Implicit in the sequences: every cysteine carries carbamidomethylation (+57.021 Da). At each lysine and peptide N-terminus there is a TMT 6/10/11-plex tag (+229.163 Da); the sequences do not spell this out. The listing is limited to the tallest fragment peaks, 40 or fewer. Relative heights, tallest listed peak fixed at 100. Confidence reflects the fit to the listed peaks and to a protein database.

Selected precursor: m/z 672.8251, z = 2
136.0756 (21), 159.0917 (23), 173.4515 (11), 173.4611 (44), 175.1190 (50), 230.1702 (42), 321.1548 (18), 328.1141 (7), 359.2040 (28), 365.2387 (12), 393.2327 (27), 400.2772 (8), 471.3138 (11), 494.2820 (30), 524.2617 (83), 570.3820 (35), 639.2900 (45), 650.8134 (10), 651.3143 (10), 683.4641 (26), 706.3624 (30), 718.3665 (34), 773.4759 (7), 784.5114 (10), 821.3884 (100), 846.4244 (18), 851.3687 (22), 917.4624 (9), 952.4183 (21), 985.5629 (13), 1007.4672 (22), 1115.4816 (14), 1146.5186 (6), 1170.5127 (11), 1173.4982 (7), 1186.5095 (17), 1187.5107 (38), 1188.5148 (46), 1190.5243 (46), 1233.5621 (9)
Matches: {"YTPDDWYR": 0.99}
Modifications: only the fixed ones; Chemical formula: C60[13C]4H86N13[15N]O18; Calculated mass: 1343.6349 Da; Intensity explained: 54%; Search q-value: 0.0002; Source protein: Tektin-3 (TEKT3, Q9BXF9); Protein's organism: Homo sapiens; Order not fixed by the main ion series: P3-D4
Annotation:
* 136.0756 = immonium Y
* 159.0917 = immonium W
* 175.1190 = y1
* 230.1702 = intact tag
* 321.1548 = y2-NH3
* 328.1141 = internal-PDD
* 365.2387 = a1
* 393.2327 = b1
* 494.2820 = b2
* 524.2617 = y3
* 639.2900 = y4
* 706.3624 = b4
* 821.3884 = b5
* 851.3687 = y6
* 952.4183 = y7
* 1007.4672 = b6

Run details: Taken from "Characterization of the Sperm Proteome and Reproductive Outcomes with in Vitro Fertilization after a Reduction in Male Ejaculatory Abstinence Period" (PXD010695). organism=Homo sapiens. Recorded for this sample: material: sperm from semen; clinical group: normal. Peptides were produced with trypsin as the protease. Instrument: Orbitrap Fusion; fragmentation: HCD.